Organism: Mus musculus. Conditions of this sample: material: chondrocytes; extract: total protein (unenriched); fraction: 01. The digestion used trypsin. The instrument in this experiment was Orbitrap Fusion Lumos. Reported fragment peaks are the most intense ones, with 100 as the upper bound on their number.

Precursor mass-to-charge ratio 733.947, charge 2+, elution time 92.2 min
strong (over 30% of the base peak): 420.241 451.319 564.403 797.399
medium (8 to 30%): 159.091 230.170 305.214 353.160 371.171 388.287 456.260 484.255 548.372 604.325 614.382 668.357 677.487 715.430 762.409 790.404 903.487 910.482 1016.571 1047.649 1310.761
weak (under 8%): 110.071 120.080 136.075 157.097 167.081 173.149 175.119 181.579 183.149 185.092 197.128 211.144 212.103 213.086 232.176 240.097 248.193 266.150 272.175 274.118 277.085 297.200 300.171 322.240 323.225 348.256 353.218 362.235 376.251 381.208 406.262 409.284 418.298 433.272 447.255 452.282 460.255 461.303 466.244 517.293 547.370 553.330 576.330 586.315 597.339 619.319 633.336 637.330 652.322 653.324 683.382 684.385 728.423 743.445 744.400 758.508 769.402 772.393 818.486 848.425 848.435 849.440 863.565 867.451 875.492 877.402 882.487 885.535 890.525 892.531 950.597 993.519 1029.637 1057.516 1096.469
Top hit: [TMTpro]-DPSWIIK[TMTpro]
How sure: very high
Chemical formula: C57[13C]14H113N11[15N]4O17
Explained intensity: 56%
Organism: Mus musculus
Precursor neutral mass: 1465.879 Da
Stretches of unproven order: none
Assignments: 157.097 (int PS-CO); 159.091 (imm W); 167.081 (int PS-H2O); 185.092 (int PS); 272.175 (int WI-CO); 274.118 (int SW); 300.171 (int WI); 305.214 (intact tag); 353.160 (int PSW-H2O); 371.171 (int PSW); 420.241 (b1); 451.319 (y1); 484.255 (int PSWI); 517.293 (b2); 564.403 (y2); 576.330 (a3); 586.315 (b3-H2O); 597.339 (int PSWII); 604.325 (b3); 677.487 (y3); 762.409 (a4); 772.393 (b4-H2O); 790.404 (b4); 863.565 (y4); 875.492 (a5); 903.487 (b5); 950.597 (y5); 1016.571 (b6); 1029.637 (y6-H2O); 1047.649 (y6)